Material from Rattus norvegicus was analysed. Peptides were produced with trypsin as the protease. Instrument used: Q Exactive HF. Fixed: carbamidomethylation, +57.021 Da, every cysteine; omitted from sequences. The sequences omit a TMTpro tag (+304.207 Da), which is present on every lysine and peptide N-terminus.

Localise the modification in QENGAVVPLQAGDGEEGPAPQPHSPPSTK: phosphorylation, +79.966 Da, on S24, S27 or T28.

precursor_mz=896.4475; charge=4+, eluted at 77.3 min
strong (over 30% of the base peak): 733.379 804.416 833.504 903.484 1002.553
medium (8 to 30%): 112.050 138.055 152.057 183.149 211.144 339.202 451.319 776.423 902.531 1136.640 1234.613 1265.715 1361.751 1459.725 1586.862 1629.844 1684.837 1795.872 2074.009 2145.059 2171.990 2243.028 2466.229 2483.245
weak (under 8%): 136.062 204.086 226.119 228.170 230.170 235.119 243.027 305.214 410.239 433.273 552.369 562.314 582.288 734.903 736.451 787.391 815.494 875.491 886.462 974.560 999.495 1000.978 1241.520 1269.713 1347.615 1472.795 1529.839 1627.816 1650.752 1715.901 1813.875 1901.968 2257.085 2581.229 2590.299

The site is S24: QENGAVVPLQAGDGEEGPAPQPHS[Phospho]PPSTK. Checked against y(4) at 736.451 and y(5) at 833.504: S24 fits, no fit for S27. There is a fit between y(2) at 552.369, y(4) at 736.451 and y(5) at 833.504 and S24, and none between y(2) at 552.369, y(4) at 736.451 and y(5) at 833.504 and T28.

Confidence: secure
Labelled peaks:
183.15	int. PL-CO
211.14	int. PL
226.12	int. PQ
235.12	int. PH
305.21	tag ion
339.20	int. PLQ
410.24	int. PLQA
433.27	b(1)
451.32	y(1)
552.37	y(2)
562.31	b(2)
582.29	int. PLQAGD
733.38	b(4)
736.45	y(4)
776.42	a(5)
787.39	b(5)-NH3
804.42	b(5)
815.49	y(5)-H2O
833.50	y(5)
875.49	a(6)
886.46	b(6)-NH3
902.53	y(6)-H3PO4
903.48	b(6)
974.56	a(7)
1002.55	b(7)
1136.64	y(8)-H3PO4
1234.61	y(8)
1361.75	y(10)-H3PO4
1459.73	y(10)
1529.84	y(12)-H3PO4
1586.86	y(13)-H3PO4
1627.82	y(12)
1684.84	y(13)
1715.90	y(14)-H3PO4
1795.87	y(14)-H2O
1813.88	y(14)
1901.97	y(16)-H3PO4
2074.01	y(18)-H3PO4
2145.06	y(19)-H3PO4
2171.99	y(18)
2243.03	y(19)
2483.25	y(22)-H3PO4
2581.23	y(22)